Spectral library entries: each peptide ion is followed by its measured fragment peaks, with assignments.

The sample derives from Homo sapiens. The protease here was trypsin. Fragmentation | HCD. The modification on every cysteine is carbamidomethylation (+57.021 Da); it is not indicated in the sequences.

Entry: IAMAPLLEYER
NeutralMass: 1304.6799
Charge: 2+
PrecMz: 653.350
mz_values: [120.082,129.103,130.087,136.076,147.113,157.134,159.092,173.130,175.091,175.120,183.150,185.129,187.145,199.182,201.125,203.086,207.063,211.145,215.139,243.134,249.123,256.166,258.146,271.149,274.123,283.026,284.011,287.127,305.136,310.177,313.025,316.170,328.167,330.167,346.176,359.212,376.150,384.720,387.209,423.264,431.268,454.976,459.263,460.250,467.226,495.769,571.333,596.272,623.326,671.382,709.354,766.389,768.433,782.395,822.442,872.962,873.461,902.469,919.492,976.478,990.529,1061.521,1121.572,1192.606]
intensity_values: [7,13,4,11,7,12,2,3,4,6,6,25,3,2,3,7,4,6,2,1,1,2,2,15,3,1,4,2,4,3,3,22,2,2,3,3,2,4,4,1,1,1,3,23,7,2,2,8,1,3,14,2,16,2,6,2,3,3,100,2,25,1,24,10]
ann: [null,null,null,"imm(Y)",null,"a2",null,null,"int. AM-28","y1","int. PL-28","b2",null,null,null,"int. AM",null,"int. PL","int. LE-28","int. LE",null,null,null,null,"int. AMA",null,null,null,null,null,null,"b3",null,null,"y5-18^2","a4",null,null,"b4",null,null,null,null,"y7^2","y3","y8^2",null,"y4",null,null,"y5",null,null,null,"y6",null,null,"y7-17","y7",null,"y8",null,"y9","y10"]
Chance of being right: 99%

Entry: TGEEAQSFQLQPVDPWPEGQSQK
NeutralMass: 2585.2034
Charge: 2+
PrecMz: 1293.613
mz_values: [276.137,288.121,316.116,362.207,363.171,387.154,399.154,412.186,417.164,470.195,488.203,505.228,545.236,547.289,598.251,599.242,604.318,616.262,633.255,667.277,676.331,685.286,686.275,703.296,732.376,755.375,756.360,773.384,814.334,832.356,850.365,867.395,959.462,960.415,978.423,1038.509,1039.509,1056.519,1063.517,1073.498,1091.509,1108.535,1171.548,1173.568,1184.536,1201.557,1202.551,1219.568,1349.649,1350.651,1367.670,1415.696,1477.712,1478.702,1495.729,1530.725,1608.812,1719.855,1720.836,1736.881,1813.843,1883.946,1971.018,1971.960]
intensity_values: [3,3,3,10,4,3,4,3,6,3,7,3,3,17,6,4,4,12,4,3,3,4,3,8,3,5,3,84,4,8,9,3,4,7,14,3,5,100,2,9,22,7,27,3,4,9,10,23,3,4,91,3,3,16,7,3,9,3,3,3,3,3,4,3]
ann: ["int. FQ","b3","int. GEE","y3","int. QSF","int. GEEA","b4-18","int. PEGQ","b4","b5-18","b5",null,null,"y5","b6-18","b6-17",null,"b6",null,null,"y6","b7-18","b7-17","b7",null,"y7-18","y7-17","y7",null,"b8-18","b8",null,"y8","b9-18","b9","y9-18",null,"y9","a10","b10-18","b10",null,"y10",null,null,"b11-18","b11-17","b11","y12-18","y12-17","y12","b13","y13-18","y13-17","y13","b14","y14","y15-17",null,"y15","b16","y16",null,null]
Chance of being right: 99%

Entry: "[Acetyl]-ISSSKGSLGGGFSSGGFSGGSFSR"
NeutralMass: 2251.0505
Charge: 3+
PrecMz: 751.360
mz_values: [120.081,126.091,129.102,136.075,173.128,175.119,177.101,185.165,200.139,201.123,202.082,207.112,215.139,228.134,241.083,243.133,253.119,258.144,262.149,268.091,269.073,282.143,284.009,286.102,291.144,292.128,299.171,313.024,329.649,349.149,355.620,436.178,470.716,471.215,545.292,553.272,558.257,566.296,610.295,641.844,653.324,671.331,697.322,719.352,801.444,802.430,815.418,836.476,844.389,901.412,906.477,937.794,949.556,955.473,958.435,973.495,1011.994,1036.596,1045.457,1132.491,1146.573,1259.639,1290.061,2206.468]
intensity_values: [86,8,6,10,23,11,5,5,10,24,4,6,7,9,4,25,4,6,4,6,4,4,6,26,6,5,5,39,4,6,4,7,6,7,6,20,8,7,93,20,8,6,100,6,51,6,6,38,22,53,6,6,10,18,58,18,7,46,47,44,10,8,7,6]
ann: ["imm(F)",null,null,null,"int. SL-28","y1",null,null,null,"int. SL","int. SGG",null,"a2","int. LGG",null,"b2",null,"int. GSL","y2",null,null,null,null,null,null,"int. GFS",null,null,null,"int. GGFS",null,null,"y10-18^2","y10-17^2","b5","y5",null,null,"y6",null,null,"b7-18","y7",null,null,"b8",null,null,"y8","y9",null,null,null,"b11-18","y10","b11",null,null,"y11","y12",null,null,null,null]
Chance of being right: 99%